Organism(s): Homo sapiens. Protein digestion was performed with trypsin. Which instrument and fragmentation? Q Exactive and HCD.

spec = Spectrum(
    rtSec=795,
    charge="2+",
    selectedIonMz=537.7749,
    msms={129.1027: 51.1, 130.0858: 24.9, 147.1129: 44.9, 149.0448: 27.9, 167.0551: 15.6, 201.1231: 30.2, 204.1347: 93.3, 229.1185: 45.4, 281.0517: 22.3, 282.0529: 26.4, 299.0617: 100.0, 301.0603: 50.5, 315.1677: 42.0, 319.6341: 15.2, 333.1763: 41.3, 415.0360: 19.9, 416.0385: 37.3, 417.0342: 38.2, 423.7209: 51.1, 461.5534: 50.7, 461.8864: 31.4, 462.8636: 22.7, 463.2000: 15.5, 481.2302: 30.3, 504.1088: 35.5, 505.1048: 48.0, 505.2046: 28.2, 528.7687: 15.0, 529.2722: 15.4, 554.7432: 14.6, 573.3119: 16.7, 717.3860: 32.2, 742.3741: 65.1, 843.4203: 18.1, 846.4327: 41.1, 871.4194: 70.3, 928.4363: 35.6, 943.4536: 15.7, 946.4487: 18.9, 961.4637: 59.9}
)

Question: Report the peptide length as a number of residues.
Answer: 9 residues.

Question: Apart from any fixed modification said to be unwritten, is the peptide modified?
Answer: No.

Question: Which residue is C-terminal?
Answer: Lysine, i.e. K.

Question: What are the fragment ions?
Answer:
  147.1129 y1 +K
  204.1347 y2 +G
  333.1763 y3 +E
  717.3860 y6 +LRD
  846.4327 y7 +E
  423.7209 y7^2
  961.4637 y8 +D
  481.2302 y8^2
  229.1185 b2 +LD
  742.3741 b6
  871.4194 b7 +E
  928.4363 b8 +G
  129.1027 y1-H2O
  130.0858 y1-NH3
  315.1677 y3-H2O
  943.4536 y8-H2O
  201.1231 a2
  843.4203 a7
  528.7687 p-H2O^2
  529.2722 p-H2O^2 M+1

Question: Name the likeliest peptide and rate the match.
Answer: LDELRDEGK
ID confidence: firm

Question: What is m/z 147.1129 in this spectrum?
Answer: m/z 147.1129 is due to y1, that is, the last residue (K), charge 1+.